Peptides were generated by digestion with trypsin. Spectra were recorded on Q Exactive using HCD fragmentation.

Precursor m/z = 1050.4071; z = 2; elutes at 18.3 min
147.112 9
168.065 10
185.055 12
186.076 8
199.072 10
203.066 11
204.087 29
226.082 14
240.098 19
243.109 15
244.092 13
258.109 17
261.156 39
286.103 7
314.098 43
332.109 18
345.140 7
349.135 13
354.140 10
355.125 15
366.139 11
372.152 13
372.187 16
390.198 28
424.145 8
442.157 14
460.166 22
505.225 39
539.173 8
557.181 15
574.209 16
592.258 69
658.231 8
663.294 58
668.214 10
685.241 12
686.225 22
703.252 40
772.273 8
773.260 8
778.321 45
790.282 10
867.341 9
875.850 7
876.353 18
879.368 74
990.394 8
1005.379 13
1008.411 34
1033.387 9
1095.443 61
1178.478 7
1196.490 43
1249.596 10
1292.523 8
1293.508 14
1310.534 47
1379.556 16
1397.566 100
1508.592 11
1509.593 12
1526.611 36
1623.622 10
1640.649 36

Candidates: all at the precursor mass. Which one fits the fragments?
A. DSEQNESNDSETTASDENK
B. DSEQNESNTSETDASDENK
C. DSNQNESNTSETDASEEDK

Candidate B. Matching the b and y ions to the spectrum gives 17 for A, 22 for B and 3 for C.

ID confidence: 99%
Matched peaks: 147.112 = y1, 261.156 = y2, 390.198 = y3, 505.225 = y4, 592.258 = y5, 663.294 = y6, 778.321 = y7, 879.368 = y8, 1008.411 = y9, 1095.443 = y10, 1196.490 = y11, 1310.534 = y12, 1397.566 = y13, 1526.611 = y14, 1640.649 = y15, 203.066 = b2, 332.109 = b3, 460.166 = b4, 574.209 = b5, 703.252 = b6, 790.282 = b7, 1005.379 = b9, 372.187 = y3-18, 990.394 = y9-18, 1178.478 = y11-18, 1292.523 = y12-18, 1293.508 = y12-17, 1379.556 = y13-18, 1508.592 = y14-18, 1509.593 = y14-17, 1623.622 = y15-17, 875.850 = y16-18(2+), 876.353 = y16-17(2+), 185.055 = b2-18, 314.098 = b3-18, 442.157 = b4-18, 557.181 = b5-17, 685.241 = b6-18, 686.225 = b6-17, 772.273 = b7-18, 773.260 = b7-17, 226.082 = internal-NE-18, 240.098 = internal-EQ-18, 243.109 = internal-QN, 244.092 = internal-NE, 258.109 = internal-EQ, 345.140 = internal-SEQ, 354.140 = internal-EQN-18, 372.152 = internal-EQN